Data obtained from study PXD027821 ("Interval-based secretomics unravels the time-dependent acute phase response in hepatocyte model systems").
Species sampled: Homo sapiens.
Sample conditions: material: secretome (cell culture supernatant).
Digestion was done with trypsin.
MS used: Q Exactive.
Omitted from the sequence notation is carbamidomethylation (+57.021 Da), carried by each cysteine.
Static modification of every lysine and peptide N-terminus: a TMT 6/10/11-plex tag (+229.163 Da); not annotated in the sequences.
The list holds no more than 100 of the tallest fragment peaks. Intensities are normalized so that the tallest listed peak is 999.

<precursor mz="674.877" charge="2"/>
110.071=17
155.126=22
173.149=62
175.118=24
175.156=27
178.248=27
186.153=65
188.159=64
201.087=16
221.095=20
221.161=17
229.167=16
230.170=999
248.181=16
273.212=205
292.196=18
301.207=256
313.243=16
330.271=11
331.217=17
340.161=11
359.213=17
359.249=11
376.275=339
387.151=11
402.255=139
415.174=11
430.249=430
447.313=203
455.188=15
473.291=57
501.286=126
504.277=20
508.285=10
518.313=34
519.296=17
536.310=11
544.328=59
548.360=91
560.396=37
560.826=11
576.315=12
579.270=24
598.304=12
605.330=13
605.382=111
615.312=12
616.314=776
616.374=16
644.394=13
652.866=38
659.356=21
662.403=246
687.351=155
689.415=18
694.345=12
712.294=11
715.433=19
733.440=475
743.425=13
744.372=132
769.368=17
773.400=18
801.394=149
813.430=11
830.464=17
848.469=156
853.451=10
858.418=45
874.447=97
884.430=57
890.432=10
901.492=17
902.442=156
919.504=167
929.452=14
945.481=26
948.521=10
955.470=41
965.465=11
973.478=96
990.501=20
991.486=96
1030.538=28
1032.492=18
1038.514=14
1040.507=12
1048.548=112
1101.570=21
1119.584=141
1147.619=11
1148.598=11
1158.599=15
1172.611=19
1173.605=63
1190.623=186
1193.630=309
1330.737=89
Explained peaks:
ion	m/z
y1	376.275
y2	447.313
y3	548.360
y4	605.382
y5	662.403
y6	733.440
y7	848.469
y8	919.504
y9	1048.548
b1	301.207
b2	430.249
b3	501.286
b4	616.314
b5	687.351
b6	744.372
b7	801.394
b8	902.442
b9	973.478
y1-NH3	359.249
y5-H2O	644.394
y6-H2O	715.433
y7-H2O	830.464
y8-H2O	901.492
y9-H2O	1030.538
b4-H2O	598.304
b8-H2O	884.430
b9-H2O	955.470
a1	273.212
a2	402.255
a3	473.291
a5	659.356
a7	773.400
a8	874.447
a9	945.481
internal EA	201.087
internal EADA	387.151
tag ion	230.170
Putative peptide: AEADAGGTAK
Match probability: 0.99
Modified residues: only the fixed ones | Bonds covered: 9 of 9 | From protein: Inositol-tetrakisphosphate 1-kinase (ITPK1, Q13572) | Taxon: Homo sapiens | Precursor neutral mass: 1347.739 Da | Order not shown by the fragments: none